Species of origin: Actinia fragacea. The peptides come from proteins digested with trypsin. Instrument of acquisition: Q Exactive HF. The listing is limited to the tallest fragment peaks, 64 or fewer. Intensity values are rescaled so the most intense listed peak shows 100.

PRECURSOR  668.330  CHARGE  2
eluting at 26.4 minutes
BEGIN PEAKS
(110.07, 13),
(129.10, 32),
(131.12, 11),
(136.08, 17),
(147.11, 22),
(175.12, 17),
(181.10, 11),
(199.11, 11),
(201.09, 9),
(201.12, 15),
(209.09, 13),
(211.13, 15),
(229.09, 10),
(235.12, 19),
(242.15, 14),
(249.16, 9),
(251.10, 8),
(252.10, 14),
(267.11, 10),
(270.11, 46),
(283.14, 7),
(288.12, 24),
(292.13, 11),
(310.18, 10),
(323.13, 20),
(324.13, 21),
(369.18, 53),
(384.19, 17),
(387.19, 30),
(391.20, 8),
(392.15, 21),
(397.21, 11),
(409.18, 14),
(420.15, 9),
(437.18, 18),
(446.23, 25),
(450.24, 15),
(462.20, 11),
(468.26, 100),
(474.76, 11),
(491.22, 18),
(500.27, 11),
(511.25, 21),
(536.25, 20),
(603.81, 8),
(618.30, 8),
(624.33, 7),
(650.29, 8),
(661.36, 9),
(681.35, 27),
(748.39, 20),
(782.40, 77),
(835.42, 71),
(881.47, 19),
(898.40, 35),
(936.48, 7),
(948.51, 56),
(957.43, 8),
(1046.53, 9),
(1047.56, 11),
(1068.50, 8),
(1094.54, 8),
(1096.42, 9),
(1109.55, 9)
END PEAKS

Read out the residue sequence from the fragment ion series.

Precursor record: m/z 668.330 | charge 2+ | neutral mass 1334.645 Da.

y ions read from the C-terminal end; the starting point is water plus a proton (19.018):
y1 147.11: +128.09 = K
y2 310.18: +163.07 = Y
y3 397.21: +87.03 = S
y4 511.25: +114.04 = N
y5 624.33: +113.08 = L/I
y6 681.35: +57.02 = G
y7 782.40: +101.05 = T
y8 881.47: +99.07 = V
y10 1109.55: +228.08 = possibly M + P, or N + N (order not shown)
Delta mass, final y ion to intact peptide (MH+): 226.10 = possibly E + P (order not shown)

Combined: <gap 226.10><gap 228.08>VTGLNSYK. These steps give only the mass of each gap. Read L as L or I.

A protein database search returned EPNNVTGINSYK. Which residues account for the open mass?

226.10 Da is EP, whose residues add up to 226.095.
228.08 Da is NN, whose residues add up to 228.086.
Calculated mass 1334.647 Da; observed 1334.645 Da.

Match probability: 99%
Fragment assignments:
782.40,y7
129.10,y1-H2O
681.35,y6
147.11,y1
511.25,y4
323.13,b3-H2O
536.25,b5-H2O
881.47,y8
437.18,b4-H2O
136.08,Imm-Y
209.09,b2-H2O
199.11,a2
397.21,y3
310.18,y2
1109.55,y10
603.81,y11^2
624.33,y5